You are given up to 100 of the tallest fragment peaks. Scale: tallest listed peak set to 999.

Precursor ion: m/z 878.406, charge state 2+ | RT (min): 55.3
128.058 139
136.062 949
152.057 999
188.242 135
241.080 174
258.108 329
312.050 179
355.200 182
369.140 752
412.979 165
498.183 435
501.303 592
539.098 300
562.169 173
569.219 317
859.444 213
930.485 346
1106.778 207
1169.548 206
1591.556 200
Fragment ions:
y4	501.303
y8	859.444
y9 +A	930.485
b2 +(-17.03)-QE	241.080
b3 +Q	369.140
b4 +E	498.183
b5 +A	569.219
internal-EQ	258.108
Hits:
* (-17.03)-QEQEAEQASEAAPEKK | 90%
Formula: C72H114N20O31
Monoisotopic mass: 1754.7959 Da
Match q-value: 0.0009
Protein: Uncharacterized protein (AFUA_1G13670, E9R0F1)

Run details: The sample: strain: CEA10; material: resting conidia. Protein digestion was performed with trypsin. Spectrometer: Q Exactive.